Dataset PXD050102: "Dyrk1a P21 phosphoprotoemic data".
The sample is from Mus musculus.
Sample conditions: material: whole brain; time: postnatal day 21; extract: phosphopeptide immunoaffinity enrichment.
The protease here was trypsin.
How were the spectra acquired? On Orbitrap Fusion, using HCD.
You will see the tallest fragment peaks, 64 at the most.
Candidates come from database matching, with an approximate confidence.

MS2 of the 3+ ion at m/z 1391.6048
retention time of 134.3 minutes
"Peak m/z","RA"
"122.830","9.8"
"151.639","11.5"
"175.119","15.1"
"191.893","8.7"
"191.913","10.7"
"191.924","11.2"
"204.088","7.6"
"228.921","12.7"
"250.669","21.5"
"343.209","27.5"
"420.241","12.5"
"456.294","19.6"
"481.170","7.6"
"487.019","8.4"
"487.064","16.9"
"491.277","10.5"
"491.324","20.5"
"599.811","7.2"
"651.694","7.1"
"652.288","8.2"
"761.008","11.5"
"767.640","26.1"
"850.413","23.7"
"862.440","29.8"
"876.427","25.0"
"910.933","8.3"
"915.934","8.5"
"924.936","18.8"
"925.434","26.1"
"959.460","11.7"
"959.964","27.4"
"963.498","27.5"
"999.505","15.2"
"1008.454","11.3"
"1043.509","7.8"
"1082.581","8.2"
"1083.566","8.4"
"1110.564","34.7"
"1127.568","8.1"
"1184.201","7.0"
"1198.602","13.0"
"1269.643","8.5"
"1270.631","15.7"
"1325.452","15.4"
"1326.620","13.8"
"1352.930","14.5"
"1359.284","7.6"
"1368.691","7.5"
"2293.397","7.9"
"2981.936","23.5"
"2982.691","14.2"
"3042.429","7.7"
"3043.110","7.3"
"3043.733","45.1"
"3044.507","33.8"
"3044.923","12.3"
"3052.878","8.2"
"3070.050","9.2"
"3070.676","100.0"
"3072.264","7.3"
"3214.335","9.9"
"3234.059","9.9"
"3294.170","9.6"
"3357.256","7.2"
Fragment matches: y1 175.12 | y3 343.21 | b1 420.24 | y4 456.29 | y11²⁺ 599.81 | b5 850.41 | y8 862.44 | y18²⁺ 876.43 | y19-H3PO4²⁺ 910.93 | y20-H3PO4²⁺ 959.46 | b6 963.50 | y9 999.51 | y20²⁺ 1008.45 | y22-H3PO4²⁺ 1043.51 | b7 1110.56 | y10 1127.57 | y11 1198.60 | y12 1269.64 | y13 1368.69
Top hit: (+304.21)-DSLDDLFPNEDEQS(+79.97)PAPS(+79.97)PGGGDVAAQHGGYEIPAR
Posterior probability: 90%
Also possible: none close
Modified residues: a TMTpro tag on the N-terminus, phosphorylation on S14 and phosphorylation on S18; Monoisotopic mass: 4171.8010 Da; Mass error: -2.0 ppm; Intensity explained: 31%; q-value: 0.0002; Source protein: Kinesin light chain 2 (Klc2, O88448); Residues: 161-196; Protein's organism: Mus musculus; Neutral mass: 4171.793 Da